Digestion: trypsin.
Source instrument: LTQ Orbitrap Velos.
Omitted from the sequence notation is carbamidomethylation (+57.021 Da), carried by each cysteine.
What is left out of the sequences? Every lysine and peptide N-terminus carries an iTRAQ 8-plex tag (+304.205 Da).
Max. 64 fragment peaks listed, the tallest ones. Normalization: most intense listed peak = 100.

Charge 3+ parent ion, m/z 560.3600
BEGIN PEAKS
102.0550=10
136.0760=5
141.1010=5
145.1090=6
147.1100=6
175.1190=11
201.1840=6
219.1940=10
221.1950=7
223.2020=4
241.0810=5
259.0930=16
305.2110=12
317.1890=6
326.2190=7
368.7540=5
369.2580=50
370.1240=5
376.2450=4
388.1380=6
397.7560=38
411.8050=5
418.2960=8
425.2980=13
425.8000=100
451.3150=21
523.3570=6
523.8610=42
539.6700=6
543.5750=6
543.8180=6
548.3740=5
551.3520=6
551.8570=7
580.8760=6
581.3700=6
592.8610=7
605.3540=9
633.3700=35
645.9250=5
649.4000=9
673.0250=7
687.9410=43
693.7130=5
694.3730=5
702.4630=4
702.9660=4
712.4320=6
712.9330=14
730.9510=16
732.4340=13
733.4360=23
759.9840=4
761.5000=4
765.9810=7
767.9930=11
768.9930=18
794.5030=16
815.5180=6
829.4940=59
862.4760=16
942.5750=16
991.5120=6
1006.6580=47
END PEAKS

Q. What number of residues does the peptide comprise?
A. Its length is 9 residues.

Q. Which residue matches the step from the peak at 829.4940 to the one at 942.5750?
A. The interval measures 113.0810 and matches leucine or isoleucine (L/I), residue mass 113.0841.

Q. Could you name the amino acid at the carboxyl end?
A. R, that is, arginine.

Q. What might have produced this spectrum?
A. KLPVPFITR
Assignment confidence: 0.90

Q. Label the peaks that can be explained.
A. 175.12 (y1); 633.37 (y5); 317.19 (y5^2+); 732.43 (y6); 829.49 (y7); 942.58 (y8); 369.26 (b1^2+); 425.80 (b2^2+); 523.86 (b4^2+); 645.93 (b6^2+); 702.46 (b7^2+); 305.21 (intact tag); 702.97 (b7^2+ 13C)

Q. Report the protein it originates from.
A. Phosphoinositide phospholipase C (PTTT1_LOCUS14439, A0A8J9X538), residues 115 to 123.

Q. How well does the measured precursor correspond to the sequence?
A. The calculated m/z comes out at 560.3658, for an error of -10.3 ppm.